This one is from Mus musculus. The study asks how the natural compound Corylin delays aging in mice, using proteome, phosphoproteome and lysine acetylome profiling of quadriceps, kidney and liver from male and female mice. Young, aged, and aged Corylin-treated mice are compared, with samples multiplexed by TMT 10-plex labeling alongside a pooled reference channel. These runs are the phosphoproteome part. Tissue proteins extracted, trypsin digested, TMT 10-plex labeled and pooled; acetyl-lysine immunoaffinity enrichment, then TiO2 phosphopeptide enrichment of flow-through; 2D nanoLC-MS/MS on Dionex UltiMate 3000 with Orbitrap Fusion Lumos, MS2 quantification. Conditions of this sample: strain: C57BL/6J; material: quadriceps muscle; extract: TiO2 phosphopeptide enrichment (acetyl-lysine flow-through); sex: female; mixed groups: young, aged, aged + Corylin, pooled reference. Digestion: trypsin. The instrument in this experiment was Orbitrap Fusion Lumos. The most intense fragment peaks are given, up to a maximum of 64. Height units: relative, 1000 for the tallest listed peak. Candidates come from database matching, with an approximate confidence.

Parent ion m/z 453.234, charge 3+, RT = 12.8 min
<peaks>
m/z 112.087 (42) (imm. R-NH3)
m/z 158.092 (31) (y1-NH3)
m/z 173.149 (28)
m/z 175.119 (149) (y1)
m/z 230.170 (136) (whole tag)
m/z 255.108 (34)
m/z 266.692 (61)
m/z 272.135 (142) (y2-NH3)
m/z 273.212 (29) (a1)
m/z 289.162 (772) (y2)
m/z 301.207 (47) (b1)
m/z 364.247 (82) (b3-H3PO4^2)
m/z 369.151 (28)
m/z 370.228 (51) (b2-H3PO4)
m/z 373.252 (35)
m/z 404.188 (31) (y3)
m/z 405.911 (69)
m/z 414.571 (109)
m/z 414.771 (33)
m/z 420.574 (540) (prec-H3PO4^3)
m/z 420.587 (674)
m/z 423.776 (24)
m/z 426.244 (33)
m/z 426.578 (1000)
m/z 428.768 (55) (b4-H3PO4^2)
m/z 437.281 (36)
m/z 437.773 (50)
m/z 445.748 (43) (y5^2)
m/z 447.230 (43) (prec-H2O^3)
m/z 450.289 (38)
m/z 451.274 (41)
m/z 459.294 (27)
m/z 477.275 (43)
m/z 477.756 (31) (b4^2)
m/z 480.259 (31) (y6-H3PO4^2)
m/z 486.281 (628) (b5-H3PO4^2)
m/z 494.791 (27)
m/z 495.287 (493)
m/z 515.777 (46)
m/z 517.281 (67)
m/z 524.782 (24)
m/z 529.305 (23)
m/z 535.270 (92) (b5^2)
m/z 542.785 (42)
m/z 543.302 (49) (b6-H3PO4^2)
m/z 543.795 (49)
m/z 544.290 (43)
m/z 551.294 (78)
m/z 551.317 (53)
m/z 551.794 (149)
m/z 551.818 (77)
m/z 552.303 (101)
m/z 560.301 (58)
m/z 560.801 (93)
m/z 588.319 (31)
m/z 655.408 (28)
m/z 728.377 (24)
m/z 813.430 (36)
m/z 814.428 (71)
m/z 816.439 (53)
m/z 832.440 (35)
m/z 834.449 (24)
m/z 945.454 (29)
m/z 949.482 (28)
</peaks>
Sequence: (+229.16)-AS(+79.97)K(+229.16)EDNR
Est. probability: 99%
Modifications: a TMT 6/10/11-plex tag on the N-terminus, phosphorylation on S2 and a TMT 6/10/11-plex tag on K3; Formula: C47[13C]8H95N14[15N]2O21P; Protein: LRP chaperone MESD (Mesd, Q9ERE7); Protein's organism: Mus musculus; Observed mass: 1356.680 Da; Residues the ladder does not order: K3-E4